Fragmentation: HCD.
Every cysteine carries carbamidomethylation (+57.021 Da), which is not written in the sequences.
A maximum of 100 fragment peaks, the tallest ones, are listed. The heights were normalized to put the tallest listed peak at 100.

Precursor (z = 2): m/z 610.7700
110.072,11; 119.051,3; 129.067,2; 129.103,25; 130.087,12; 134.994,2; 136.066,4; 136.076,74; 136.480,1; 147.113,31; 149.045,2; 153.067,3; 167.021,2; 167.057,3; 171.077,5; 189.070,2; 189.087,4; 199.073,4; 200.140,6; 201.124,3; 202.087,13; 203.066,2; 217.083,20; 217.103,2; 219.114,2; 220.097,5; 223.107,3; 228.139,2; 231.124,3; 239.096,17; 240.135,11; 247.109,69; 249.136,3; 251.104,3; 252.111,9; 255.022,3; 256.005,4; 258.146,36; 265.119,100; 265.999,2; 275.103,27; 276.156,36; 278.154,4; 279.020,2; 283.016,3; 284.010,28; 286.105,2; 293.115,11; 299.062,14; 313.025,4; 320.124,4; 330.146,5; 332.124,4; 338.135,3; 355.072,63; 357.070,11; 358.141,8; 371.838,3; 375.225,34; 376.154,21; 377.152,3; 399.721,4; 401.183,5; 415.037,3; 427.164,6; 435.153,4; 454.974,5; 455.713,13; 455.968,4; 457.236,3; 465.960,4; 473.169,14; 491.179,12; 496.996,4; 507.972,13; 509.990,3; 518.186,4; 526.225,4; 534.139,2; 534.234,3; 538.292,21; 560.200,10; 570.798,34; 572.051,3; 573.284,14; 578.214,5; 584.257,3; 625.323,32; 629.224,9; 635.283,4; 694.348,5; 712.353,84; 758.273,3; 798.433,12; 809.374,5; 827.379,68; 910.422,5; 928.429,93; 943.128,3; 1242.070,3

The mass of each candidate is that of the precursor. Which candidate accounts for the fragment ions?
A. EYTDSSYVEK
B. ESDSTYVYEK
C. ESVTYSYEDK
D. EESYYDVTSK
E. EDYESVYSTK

Option: A; peptide: EYTDSSYVEK. Matched b and y ions by option: 9 for A, 4 for B, 2 for C, 2 for D and 1 for E.

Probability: 0.90
What each peak is: 129.103 y1-H2O, 130.087 y1-NH3, 136.076 imm Y, 147.113 y1, 189.087 internal TD-CO, 199.073 internal TD-H2O, 203.066 internal DS, 217.083 internal TD, 223.107 internal SY-CO, 251.104 internal SY, 258.146 y2-H2O, 265.119 a2, 275.103 b2-H2O, 276.156 y2, 293.115 b2, 320.124 internal SSY-H2O, 338.135 internal SSY, 375.225 y3, 376.154 b3-H2O, 455.713 y8-H2O(2+), 491.179 b4-H2O, 538.292 y4, 578.214 b5-H2O, 625.323 y5, 694.348 y6-H2O, 712.353 y6, 809.374 y7-H2O, 827.379 y7, 910.422 y8-H2O, 928.429 y8